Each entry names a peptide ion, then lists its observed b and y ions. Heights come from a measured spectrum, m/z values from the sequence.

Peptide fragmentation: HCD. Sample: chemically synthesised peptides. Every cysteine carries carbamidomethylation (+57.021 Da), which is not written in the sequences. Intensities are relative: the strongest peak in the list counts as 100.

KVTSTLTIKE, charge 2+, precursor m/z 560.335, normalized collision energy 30
148.06 4 y1+
228.17 21 b2+
276.16 71 y2+
329.22 8 b3+
389.24 12 y3+
490.29 12 y4+
603.37 8 y5+
630.38 12 b6+
704.42 8 y6+
731.43 25 b7+
791.45 17 y7+
844.51 62 b8+
892.50 100 y8+
991.57 42 y9+

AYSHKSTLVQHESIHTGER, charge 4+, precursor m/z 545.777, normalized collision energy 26
175.12 10 y1+
235.11 20 b2+
300.15 10 y5++
355.84 10 y9+++
361.18 20 y3+
431.55 10 y11+++
444.73 20 b8++
462.23 70 y4+
464.73 20 y8++
494.27 20 b9++
531.94 20 y14+++
533.26 100 y9++
558.30 20 b10++
573.63 30 b15+++
574.64 20 y15+++
597.29 50 y10++
599.29 10 y5+
620.32 20 y16+++
626.31 10 b17+++
646.82 40 y11++
649.33 100 y17+++
691.35 20 b12++
703.36 20 y12++
703.69 20 y18+++
791.40 20 b14++
799.41 10 y7+
928.45 10 y8+
987.53 20 b9+

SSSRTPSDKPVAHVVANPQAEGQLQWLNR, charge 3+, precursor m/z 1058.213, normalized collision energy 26
588.33 10 y4+
675.84 30 b13++
716.38 10 y5+
720.37 20 y12++
725.38 90 b14++
774.91 60 b15++
810.43 60 b16++
818.36 60 b8+
867.45 100 b17++
946.46 10 b9+
980.51 30 y17++
1014.55 20 y8+
1016.03 20 y18++
1143.59 20 y9+
1178.14 10 y21++
1214.63 30 y10+
1439.74 70 y12+
1553.78 20 y13+
1624.82 20 y14+
1723.89 20 y15+

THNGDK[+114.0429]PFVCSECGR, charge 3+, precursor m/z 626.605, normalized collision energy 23
239.11 40 b2+
353.16 5 b3+
384.18 11 b6++
384.64 11 y6++
392.17 5 y3+
432.70 8 b7++
434.18 11 y7++
506.24 34 b8++
521.21 7 y4+
525.21 8 b5+
555.77 76 b9++
556.24 43 y9++
608.25 39 y5+
635.79 21 b10++
677.31 10 y10++
679.30 9 b11++
734.82 4 y11++
743.82 3 b12++
763.33 17 y12++
767.34 22 b6+
768.28 100 y6+
820.35 53 y13++
867.34 33 y7+
1011.46 9 b8+
1014.41 11 y8+
1110.53 7 b9+
1111.47 21 y9+

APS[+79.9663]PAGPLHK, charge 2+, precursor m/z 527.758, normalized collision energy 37
147.11 93 y1+
169.10 46 b2+
284.17 52 y2+
336.10 30 b3+
360.21 45 y7++
492.24 18 y9++
494.31 24 y4+
551.33 88 y5+
622.37 40 y6+
719.42 100 y7+
886.42 8 y8+
908.40 12 b9+

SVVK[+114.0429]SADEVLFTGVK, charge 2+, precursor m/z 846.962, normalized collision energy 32
147.11 13 y1+
187.11 31 b2+
286.18 11 b3+
303.20 15 y3+
404.25 23 y4+
551.32 27 y5+
664.40 24 y6+
704.38 31 y12++
753.91 14 y13++
763.47 8 y7+
892.51 14 y8+
1007.54 26 y9+
1078.58 41 y10+
1165.61 100 y11+
1407.75 24 y12+

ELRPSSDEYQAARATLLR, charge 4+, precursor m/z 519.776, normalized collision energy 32
175.12 9 y1+
288.20 1 y2+
365.24 2 y6++
388.23 3 y10+++
399.24 3 b3+
400.76 12 y7++
436.28 65 y8++
457.71 1 b8++
500.31 100 y9++
581.84 75 y10++
583.32 2 b5+
611.99 12 y16+++
646.36 27 y11++
649.69 5 y17+++
670.35 2 b6+
703.87 15 y12++
747.39 4 y13++
785.38 8 b7+
790.90 2 y14++
839.43 1 y15++
914.42 10 b8+
1077.48 1 b9+

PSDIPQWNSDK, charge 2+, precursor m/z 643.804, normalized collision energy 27
147.11 3 y1+
185.09 8 b2+
262.14 1 y2+
300.12 50 b3+
349.17 3 y3+
413.20 31 b4+
437.71 3 y7++
463.21 5 y4+
510.26 2 b5+
638.31 1 b6+
649.29 7 y5+
777.35 3 y6+
874.41 100 y7+
987.49 6 y8+
1102.52 9 y9+
1189.55 12 y10+

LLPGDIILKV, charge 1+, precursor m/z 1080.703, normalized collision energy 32
227.18 8 b2+
246.18 13 y2+
359.27 7 y3+
472.35 11 y4+
496.28 94 b5+
585.43 7 y5+
609.36 100 b6+
722.44 44 b7+
835.53 12 b8+
854.53 74 y8+
963.62 4 b9+

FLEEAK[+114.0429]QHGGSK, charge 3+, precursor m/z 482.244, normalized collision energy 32
147.11 23 y1+
234.14 8 y2+
261.16 56 b2+
291.17 16 y3+
348.19 67 y4+
428.23 20 y7++
463.74 52 y8++
485.25 55 y5+
528.27 37 y9++
592.79 100 y10++
613.31 43 y6+
649.33 46 y11++
855.44 29 y7+
926.48 38 y8+
1055.52 16 y9+